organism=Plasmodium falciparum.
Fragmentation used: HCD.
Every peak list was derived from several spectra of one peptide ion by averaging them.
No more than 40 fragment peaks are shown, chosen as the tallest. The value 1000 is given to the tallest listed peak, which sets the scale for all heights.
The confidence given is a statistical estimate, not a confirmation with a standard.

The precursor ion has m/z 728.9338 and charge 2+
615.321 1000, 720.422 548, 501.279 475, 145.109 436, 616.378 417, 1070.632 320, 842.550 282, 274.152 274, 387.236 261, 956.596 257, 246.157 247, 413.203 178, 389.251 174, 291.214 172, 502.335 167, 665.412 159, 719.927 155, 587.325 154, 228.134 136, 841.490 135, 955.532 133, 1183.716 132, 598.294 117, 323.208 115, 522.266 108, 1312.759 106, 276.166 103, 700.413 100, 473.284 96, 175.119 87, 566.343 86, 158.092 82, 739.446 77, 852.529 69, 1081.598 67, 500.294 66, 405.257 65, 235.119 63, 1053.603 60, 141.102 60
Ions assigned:
mz,ion
175.119,y1 +R
276.166,y2 +T
389.251,y3 +I
502.335,y4 +I
616.378,y5 +N
842.550,y7 +IL
956.596,y8 +N
1070.632,y9 +N
1183.716,y10 +I
274.152,b1 +[+144.1021]-E
387.236,b2 +I
501.279,b3 +N
615.321,b4 +N
841.490,b6 +IL
955.532,b7 +N
158.092,y1-NH3
1053.603,y9-NH3
598.294,b4-NH3
246.157,a1
473.284,a3
587.325,a4
719.927,parent-H2O^2
720.422,parent-NH3^2
228.134,internal IN
145.109,cleaved tag
First choice: [+144.1021]-EINNILNIITR
Assignment confidence: 99%
Modified residues: an iTRAQ 4-plex tag on the N-terminus
Molecular formula: C61[13C]3H113N18[15N]O19
Calculated mass: 1455.8531 Da
Matched intensity: 81%
Backbone bonds with an ion: 9 of 10
From protein: Putative histone-lysine N-methyltransferase 1 (SET1, C6KTD2)
Protein positions: 2559-2569
Protein's organism: Plasmodium falciparum
Residues whose order the peaks leave open: none